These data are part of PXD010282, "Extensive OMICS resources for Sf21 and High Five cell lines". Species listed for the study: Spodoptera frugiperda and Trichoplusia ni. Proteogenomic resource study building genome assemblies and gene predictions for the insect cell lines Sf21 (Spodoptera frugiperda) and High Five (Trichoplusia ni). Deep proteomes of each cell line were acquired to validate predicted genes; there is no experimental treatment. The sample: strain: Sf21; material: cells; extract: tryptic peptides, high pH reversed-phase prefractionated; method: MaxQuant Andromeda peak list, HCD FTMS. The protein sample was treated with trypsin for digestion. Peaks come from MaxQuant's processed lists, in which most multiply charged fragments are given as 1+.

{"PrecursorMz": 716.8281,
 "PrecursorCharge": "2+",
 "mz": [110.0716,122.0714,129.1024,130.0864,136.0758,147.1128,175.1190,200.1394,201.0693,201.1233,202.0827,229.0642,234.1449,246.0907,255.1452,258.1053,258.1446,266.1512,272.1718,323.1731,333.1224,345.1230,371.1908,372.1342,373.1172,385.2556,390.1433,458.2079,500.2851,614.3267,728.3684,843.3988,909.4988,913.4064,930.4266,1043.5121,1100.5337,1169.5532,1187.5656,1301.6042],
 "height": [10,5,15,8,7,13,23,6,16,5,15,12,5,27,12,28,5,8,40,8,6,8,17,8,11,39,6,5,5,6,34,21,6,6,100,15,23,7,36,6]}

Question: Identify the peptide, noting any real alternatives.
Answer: MNSGISDNNDLPR - 99%

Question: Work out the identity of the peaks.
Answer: 175.12 -> y1; 201.12 -> internal-IS; 202.08 -> internal-NS; 229.06 -> b2-NH3; 246.09 -> b2; 255.15 -> y2-NH3; 258.14 -> internal-SGI; 272.17 -> y2; 333.12 -> b3; 372.13 -> b4-H2O; 373.12 -> b4-NH3; 385.26 -> y3; 390.14 -> b4; 500.29 -> y4; 614.33 -> y5; 728.37 -> y6; 843.40 -> y7; 913.41 -> y8-NH3; 930.43 -> y8; 1043.51 -> y9; 1100.53 -> y10; 1169.55 -> y11-H2O; 1187.57 -> y11; 1301.60 -> y12

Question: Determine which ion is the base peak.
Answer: The peak at m/z 930.4266 belongs to y8, i.e. the last 8 residues (SDNNDLPR), charge 1+.